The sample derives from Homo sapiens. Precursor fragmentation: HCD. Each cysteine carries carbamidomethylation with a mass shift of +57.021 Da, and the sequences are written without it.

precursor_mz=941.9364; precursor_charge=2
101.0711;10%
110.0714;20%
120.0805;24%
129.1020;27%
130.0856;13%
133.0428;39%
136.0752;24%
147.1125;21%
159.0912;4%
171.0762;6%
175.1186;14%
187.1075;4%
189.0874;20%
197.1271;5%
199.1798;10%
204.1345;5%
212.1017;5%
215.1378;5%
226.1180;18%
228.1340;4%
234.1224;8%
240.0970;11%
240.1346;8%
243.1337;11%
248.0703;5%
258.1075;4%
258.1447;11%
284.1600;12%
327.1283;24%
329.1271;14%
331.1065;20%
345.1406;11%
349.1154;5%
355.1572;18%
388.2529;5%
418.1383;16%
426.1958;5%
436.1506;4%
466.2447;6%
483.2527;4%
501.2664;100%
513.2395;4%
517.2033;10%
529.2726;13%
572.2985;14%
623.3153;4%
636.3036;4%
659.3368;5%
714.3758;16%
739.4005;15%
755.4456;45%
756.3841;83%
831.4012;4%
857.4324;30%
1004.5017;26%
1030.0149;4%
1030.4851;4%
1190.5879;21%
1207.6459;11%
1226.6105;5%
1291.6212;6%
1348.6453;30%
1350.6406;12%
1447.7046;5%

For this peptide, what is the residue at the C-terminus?
K, lysine.

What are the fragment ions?
147.11 (y1), 501.27 (y4), 572.30 (y5), 659.34 (y6), 756.38 (y7), 857.43 (y8), 1004.50 (y9), 1190.59 (y10), 1291.62 (y11), 1348.65 (y12), 1447.70 (y13), 189.09 (b2), 349.12 (b3), 436.15 (b4), 129.10 (y1-H2O), 130.09 (y1-NH3), 258.14 (y2-H2O), 483.25 (y4-H2O), 171.08 (b2-H2O), 331.11 (b3-H2O), 418.14 (b4-H2O), 517.20 (b5-H2O), 187.11 (SV internal), 226.12 (PQ internal), 240.10 (QE-H2O internal), 248.07 (CS internal), 258.11 (QE internal), 355.16 (PQE internal), 426.20 (APQE internal), 101.07 (imm Q), 120.08 (imm F), 133.04 (imm C(cam)), 159.09 (imm W)

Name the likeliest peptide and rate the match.
STCSVGTWFTPSAPQEK 0.99

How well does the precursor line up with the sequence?
Calculation gives m/z 941.9356, hence an error of +0.8 ppm.

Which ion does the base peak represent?
mz=501.2664; ion=y4; description=the last 4 residues (PQEK), charge 1+

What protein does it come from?
Sperm-associated antigen 5 (SPAG5, Q96R06), residues 380 to 396.

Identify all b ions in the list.
b2, b3 and b4.